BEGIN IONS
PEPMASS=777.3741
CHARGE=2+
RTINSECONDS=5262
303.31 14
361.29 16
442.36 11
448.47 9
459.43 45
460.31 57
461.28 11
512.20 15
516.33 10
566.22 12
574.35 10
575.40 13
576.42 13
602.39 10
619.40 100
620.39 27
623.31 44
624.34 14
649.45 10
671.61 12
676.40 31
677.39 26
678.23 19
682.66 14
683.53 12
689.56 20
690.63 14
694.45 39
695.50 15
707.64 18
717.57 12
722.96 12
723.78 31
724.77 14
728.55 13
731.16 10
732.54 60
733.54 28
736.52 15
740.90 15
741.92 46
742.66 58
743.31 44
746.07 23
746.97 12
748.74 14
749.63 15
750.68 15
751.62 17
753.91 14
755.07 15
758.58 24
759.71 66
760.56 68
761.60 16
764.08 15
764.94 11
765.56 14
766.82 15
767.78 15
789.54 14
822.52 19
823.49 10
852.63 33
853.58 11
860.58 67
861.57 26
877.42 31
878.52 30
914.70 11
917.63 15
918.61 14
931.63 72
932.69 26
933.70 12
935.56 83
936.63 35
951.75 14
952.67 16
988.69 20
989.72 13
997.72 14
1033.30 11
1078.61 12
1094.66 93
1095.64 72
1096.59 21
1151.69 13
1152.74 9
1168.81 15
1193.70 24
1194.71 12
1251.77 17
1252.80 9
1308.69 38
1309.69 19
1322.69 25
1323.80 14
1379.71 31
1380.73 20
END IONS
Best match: no peptide assigned

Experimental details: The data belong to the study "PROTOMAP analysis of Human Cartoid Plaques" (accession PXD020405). The sample comes from Homo sapiens. Conditions of this sample: material: carotid atherosclerotic plaque tissue; clinical group: carotid atherosclerosis; method: SDS-PAGE in-gel tryptic digest, label-free LC-MS/MS; fraction: gel band 1. Protease: trypsin. Note that fragmentation was by CID. MS2 resolution: low (0.5 m/z tolerance).